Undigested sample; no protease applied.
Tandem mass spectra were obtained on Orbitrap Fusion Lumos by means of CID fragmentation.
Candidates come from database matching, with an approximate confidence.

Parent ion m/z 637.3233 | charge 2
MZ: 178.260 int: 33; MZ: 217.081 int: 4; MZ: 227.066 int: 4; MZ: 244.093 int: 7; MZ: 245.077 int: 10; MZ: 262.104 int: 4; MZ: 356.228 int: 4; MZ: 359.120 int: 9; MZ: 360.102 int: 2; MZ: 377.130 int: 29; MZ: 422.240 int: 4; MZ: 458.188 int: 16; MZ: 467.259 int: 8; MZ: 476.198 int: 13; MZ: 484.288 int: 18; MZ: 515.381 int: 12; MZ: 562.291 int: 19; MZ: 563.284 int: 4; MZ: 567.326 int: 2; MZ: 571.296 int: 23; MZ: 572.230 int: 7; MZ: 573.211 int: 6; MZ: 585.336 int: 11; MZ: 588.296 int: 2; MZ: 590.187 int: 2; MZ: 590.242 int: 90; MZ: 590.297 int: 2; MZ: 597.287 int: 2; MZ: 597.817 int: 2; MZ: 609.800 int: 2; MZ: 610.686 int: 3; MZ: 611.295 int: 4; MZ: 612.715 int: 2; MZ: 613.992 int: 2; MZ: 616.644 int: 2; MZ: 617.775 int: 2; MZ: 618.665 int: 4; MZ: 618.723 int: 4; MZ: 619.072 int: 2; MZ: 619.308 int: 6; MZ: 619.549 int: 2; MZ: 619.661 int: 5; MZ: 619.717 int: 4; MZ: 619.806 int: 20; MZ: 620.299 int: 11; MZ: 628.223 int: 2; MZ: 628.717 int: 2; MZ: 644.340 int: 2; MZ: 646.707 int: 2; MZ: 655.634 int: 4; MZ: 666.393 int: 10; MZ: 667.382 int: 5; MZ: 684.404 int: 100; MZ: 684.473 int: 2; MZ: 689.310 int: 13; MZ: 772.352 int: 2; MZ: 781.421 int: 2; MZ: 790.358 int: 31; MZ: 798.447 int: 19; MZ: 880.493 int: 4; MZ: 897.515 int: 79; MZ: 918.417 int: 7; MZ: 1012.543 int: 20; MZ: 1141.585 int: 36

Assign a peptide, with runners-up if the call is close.
- KNLQTVNVDEN, 99%

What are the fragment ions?
244.09 y2-H2O+ | 245.08 y2-NH3+ | 262.10 y2+ | 356.23 b3+ | 359.12 y3-H2O+ | 360.10 y3-NH3+ | 377.13 y3+ | 458.19 y4-H2O+ | 467.26 b4-NH3+ | 476.20 y4+ | 484.29 b4+ | 562.29 b10-H2O++ | 567.33 b5-H2O+ | 571.30 b10++ | 572.23 y5-H2O+ | 573.21 y5-NH3+ | 585.34 b5+ | 590.24 y5+ | 666.39 b6-H2O+ | 667.38 b6-NH3+ | 684.40 b6+ | 689.31 y6+ | 772.35 y7-H2O+ | 781.42 b7-NH3+ | 790.36 y7+ | 798.45 b7+ | 880.49 b8-NH3+ | 897.52 b8+ | 918.42 y8+ | 1012.54 b9+ | 1141.59 b10+

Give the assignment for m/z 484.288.
The annotation at m/z 484.288 is b4+, which stands for the first 4 residues (KNLQ), charge 1+.

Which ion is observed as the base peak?
You are looking at b6+ at m/z 684.404, which corresponds to the first 6 residues (KNLQTV), charge 1+.